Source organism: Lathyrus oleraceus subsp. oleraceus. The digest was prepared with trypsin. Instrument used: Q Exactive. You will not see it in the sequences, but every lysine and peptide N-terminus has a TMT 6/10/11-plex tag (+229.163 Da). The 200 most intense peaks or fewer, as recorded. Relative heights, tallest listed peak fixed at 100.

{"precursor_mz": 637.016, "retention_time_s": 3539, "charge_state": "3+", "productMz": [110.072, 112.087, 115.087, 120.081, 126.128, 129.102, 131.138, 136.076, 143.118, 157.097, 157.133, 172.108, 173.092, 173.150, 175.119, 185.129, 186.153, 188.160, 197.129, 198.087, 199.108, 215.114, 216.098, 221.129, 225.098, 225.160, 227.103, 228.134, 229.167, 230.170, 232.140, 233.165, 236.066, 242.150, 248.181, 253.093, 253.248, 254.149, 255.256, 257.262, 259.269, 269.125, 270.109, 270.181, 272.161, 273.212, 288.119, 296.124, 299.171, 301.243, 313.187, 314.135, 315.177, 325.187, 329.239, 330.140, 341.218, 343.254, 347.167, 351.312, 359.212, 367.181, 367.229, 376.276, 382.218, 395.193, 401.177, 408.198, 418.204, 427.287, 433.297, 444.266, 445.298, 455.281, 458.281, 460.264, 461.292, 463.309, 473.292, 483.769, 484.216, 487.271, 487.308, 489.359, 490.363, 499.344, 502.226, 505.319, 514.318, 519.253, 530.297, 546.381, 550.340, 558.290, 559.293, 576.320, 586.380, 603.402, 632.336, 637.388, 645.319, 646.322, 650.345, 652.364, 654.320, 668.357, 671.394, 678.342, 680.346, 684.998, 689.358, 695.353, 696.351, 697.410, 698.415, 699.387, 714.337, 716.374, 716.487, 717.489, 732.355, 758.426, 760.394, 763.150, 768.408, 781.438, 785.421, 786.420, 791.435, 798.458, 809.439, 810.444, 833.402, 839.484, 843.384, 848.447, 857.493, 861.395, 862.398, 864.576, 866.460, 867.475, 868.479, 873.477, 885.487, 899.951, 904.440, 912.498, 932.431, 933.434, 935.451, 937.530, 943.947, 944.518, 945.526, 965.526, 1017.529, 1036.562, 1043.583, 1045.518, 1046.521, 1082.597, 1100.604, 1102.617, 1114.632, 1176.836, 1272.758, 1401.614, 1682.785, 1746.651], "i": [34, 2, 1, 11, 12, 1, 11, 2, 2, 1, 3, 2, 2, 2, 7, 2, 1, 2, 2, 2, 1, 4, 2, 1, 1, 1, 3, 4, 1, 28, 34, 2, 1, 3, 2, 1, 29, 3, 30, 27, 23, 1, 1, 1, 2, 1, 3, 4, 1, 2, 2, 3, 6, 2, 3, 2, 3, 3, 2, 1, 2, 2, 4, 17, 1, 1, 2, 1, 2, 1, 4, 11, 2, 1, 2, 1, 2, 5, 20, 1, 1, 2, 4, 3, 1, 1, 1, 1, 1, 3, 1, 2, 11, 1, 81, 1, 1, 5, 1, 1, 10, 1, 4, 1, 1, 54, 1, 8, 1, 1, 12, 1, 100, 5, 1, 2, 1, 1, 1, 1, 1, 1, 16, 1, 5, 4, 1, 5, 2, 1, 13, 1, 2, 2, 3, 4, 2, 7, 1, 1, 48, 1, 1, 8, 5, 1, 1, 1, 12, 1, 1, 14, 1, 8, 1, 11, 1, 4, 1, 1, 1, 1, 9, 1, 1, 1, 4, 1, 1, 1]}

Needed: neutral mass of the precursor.
Computed: 1908.026 Da. Method: (m/z − 1.00728) × 3.

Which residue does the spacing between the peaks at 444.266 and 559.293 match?
Observed 115.027, residue mass 115.027, matched to aspartate (D).

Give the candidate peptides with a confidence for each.
VDDHIGVAIAGLTADGR, probability 99%

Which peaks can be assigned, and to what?
110.072 = H immonium | 112.087 = R-NH3 immonium | 126.128 = reporter | 129.102 = int(GV-CO) | 131.138 = reporter | 157.097 = int(GV) | 157.133 = int(AI-CO) | 173.092 = int(TA) | 175.119 = y(1)+ | 185.129 = int(AI) | 215.114 = y(2)-NH3+ | 225.098 = int(DH-CO) | 228.134 = int(GVA) | 230.170 = cleaved tag | 232.140 = y(2)+ | 242.150 = int(IAG) | 253.093 = int(DH) | 254.149 = int(GLT-H2O) | 270.109 = int(TAD-H2O) | 270.181 = int(IGV) | 272.161 = int(GLT) | 288.119 = int(TAD) | 301.243 = a(1)+ | 313.187 = int(AIAG) | 329.239 = b(1)+ | 330.140 = y(3)-NH3+ | 341.218 = int(IGVA) | 347.167 = y(3)+ | 401.177 = y(4)-NH3+ | 418.204 = y(4)+ | 444.266 = b(2)+ | 502.226 = y(5)-NH3+ | 519.253 = y(5)+ | 559.293 = b(3)+ | 632.336 = y(6)+ | 668.357 = a(4)+ | 678.342 = b(4)-H2O+ | 689.358 = y(7)+ | 696.351 = b(4)+ | 760.394 = y(8)+ | 781.438 = a(5)+ | 809.439 = b(5)+ | 810.444 = b(5)+ iso1 | 848.447 = b(6)-H2O+ | 866.460 = b(6)+ | 873.477 = y(9)+ | 937.530 = a(7)+ | 944.518 = y(10)+ | 945.526 = y(10)+ iso1 | 965.526 = b(7)+ | 1036.562 = b(8)+ | 1043.583 = y(11)+ | 1082.597 = y(12)-H2O+ | 1100.604 = y(12)+

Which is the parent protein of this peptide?
Proteasome subunit alpha type-6 (KIW84_060180, A0A9D4W288, Pisum sativum), residues 96 to 112.

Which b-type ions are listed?
b1, b2, b3, b4, b5, b6, b7 and b8.

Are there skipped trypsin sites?
It has none.